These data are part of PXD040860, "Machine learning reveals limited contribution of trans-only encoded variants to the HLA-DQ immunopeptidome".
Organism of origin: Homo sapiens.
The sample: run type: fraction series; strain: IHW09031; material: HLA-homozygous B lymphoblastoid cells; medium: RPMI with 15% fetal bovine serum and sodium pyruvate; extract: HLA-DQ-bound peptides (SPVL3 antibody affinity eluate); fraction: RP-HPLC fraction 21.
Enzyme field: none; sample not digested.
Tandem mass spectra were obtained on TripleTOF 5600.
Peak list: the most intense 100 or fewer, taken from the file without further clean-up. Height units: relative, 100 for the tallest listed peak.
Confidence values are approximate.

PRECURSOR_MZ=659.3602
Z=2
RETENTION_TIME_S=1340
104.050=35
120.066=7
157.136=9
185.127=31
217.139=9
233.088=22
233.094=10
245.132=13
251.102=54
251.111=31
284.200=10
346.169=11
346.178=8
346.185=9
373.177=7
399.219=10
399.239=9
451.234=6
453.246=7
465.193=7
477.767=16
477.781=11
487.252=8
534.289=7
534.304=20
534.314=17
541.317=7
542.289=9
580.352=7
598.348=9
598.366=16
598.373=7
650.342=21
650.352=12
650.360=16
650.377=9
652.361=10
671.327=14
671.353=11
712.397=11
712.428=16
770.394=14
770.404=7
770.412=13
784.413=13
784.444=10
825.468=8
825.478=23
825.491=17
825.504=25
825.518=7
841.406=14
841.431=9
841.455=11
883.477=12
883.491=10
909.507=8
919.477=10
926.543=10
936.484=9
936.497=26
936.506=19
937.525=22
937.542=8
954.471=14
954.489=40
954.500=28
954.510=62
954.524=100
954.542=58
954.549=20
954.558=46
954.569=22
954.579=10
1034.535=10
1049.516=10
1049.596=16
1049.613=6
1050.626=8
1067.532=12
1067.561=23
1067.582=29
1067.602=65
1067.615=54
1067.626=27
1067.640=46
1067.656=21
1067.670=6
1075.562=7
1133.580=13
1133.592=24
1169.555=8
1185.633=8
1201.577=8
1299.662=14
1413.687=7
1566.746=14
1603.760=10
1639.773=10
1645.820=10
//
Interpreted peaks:
  954.524 b9
  1067.615 b10
  251.102 y2
  104.050 immonium M
  185.127 b2
  1133.592 y10
  825.478 b8
  937.525 b9-NH3
  534.304 b10++
  936.506 b9-H2O
  477.767 b9++
  1049.596 b10-H2O
  650.352 prec-H2O++
  712.397 b7
  284.200 b3
  1034.535 y9
  233.094 y2-H2O
  399.219 b4
  919.477 y8
  157.136 a2
  598.348 b6
  487.252 LEIM internal
  346.178 y3-H2O
  580.352 b6-H2O
  120.066 y1
  451.234 y8-H2O++
Candidate: IAVDKANLEIMT
ID confidence: secure
Close rivals: none in contention
Mods: none
Elemental formula: C57H100N14O19S
Error: +3.7 ppm
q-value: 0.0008
Taxon: Homo sapiens
Precursor neutral mass: 1316.706 Da